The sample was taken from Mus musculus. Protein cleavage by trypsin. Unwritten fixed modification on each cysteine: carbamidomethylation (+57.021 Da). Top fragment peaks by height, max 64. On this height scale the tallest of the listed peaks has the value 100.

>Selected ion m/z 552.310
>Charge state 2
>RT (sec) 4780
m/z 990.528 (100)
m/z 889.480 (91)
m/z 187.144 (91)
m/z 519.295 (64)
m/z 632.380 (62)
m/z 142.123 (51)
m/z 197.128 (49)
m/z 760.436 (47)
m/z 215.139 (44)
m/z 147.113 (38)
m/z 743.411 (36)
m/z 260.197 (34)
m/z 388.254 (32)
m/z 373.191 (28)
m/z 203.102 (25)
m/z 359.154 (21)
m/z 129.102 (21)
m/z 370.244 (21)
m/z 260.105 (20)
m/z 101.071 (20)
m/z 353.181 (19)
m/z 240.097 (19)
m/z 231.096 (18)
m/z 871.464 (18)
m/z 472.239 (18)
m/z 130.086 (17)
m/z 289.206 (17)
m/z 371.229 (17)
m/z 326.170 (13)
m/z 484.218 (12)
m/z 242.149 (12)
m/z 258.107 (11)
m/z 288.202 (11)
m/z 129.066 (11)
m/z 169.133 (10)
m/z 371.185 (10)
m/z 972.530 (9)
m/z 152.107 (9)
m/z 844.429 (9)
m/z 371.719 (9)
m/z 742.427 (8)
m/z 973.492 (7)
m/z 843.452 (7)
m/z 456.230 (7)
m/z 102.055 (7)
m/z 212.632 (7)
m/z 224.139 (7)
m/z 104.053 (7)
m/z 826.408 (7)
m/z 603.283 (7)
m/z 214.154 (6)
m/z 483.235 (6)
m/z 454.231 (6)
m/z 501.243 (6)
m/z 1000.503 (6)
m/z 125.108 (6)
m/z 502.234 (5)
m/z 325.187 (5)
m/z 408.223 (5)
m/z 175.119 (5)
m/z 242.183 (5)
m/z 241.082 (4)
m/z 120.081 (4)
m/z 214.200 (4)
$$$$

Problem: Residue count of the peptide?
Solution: The peptide has 9 residues.

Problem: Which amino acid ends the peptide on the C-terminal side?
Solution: Lysine (K).

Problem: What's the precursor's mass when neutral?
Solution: By the relation M = (m/z − 1.00728) × 2, M is 1102.605 Da.

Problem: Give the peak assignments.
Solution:
147.113 → y1 +K
260.197 → y2 +L
388.254 → y3 +Q
519.295 → y4 +M
632.380 → y5 +L
760.436 → y6 +Q
889.480 → y7 +E
990.528 → y8 +T
215.139 → b2 +IT
472.239 → b4 +EQ
844.429 → b7 +LMQ
129.102 → y1-H2O
130.086 → y1-NH3
370.244 → y3-H2O
371.229 → y3-NH3
743.411 → y6-NH3
871.464 → y7-H2O
973.492 → y8-NH3
197.128 → b2-H2O
326.170 → b3-H2O
454.231 → b4-H2O
826.408 → b7-H2O
187.144 → a2
203.102 → internal-TE-CO
214.154 → internal-QL-CO
231.096 → internal-TE
240.097 → internal-EQ-H2O
242.149 → internal-QL
258.107 → internal-EQ
260.105 → internal-MQ
359.154 → internal-TEQ
373.191 → internal-QLM
502.234 → internal-EQLM
101.071 → Imm-Q
102.055 → Imm-E
104.053 → Imm-M

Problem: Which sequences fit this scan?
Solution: ITEQLMQLK
ID confidence: firm

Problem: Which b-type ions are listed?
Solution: b2, b4 and b7.

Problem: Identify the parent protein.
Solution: CD209 antigen-like protein B (Cd209b, Q8CJ91), residues 119 to 127.